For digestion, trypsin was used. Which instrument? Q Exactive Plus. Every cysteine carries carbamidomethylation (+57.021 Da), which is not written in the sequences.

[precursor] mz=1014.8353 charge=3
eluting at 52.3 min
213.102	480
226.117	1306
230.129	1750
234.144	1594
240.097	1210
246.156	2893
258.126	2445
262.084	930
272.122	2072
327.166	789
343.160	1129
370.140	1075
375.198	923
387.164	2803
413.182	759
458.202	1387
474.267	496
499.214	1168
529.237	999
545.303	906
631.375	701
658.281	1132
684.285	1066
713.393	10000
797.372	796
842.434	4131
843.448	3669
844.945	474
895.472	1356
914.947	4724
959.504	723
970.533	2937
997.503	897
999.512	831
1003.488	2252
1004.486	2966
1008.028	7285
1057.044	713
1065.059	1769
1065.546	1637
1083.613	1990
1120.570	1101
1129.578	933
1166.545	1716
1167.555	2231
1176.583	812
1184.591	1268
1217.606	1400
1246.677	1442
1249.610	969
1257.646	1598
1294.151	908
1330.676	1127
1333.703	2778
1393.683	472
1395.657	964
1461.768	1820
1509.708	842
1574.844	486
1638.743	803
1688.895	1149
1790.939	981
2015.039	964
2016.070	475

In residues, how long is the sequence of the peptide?
It contains 27 residues.

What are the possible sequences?
WAEAAEQQNPQTNLQSYLKEPAAVEAR
Confidence: confident

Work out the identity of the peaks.
226.117 PQ internal; 230.129 a2; 246.156 y2; 258.126 b2; 272.122 AEA internal; 327.166 PQT internal; 343.160 AEAA internal; 375.198 y3; 387.164 b3; 458.202 b4; 474.267 y4; 529.237 b5; 545.303 y5; 658.281 b6; 713.393 y7; 842.434 y8; 844.945 y15++; 895.472 y16++; 959.504 y17++; 970.533 y9; 999.512 y18-NH3++; 1008.028 y18++; 1065.059 y19++; 1083.613 y10; 1120.570 y20-NH3++; 1184.591 y21-NH3++; 1246.677 y11; 1249.610 b22++; 1333.703 y12; 1461.768 y13; 1574.844 y14; 1688.895 y15; 2015.039 y18

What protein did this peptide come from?
Uncharacterized protein (PTTT1_LOCUS22169, A0A8J9X2B5), residues 48 to 74.

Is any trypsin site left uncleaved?
Yes, 1; the enzyme did not cut after K19.

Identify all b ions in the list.
b2, b3, b4, b5, b6 and b22.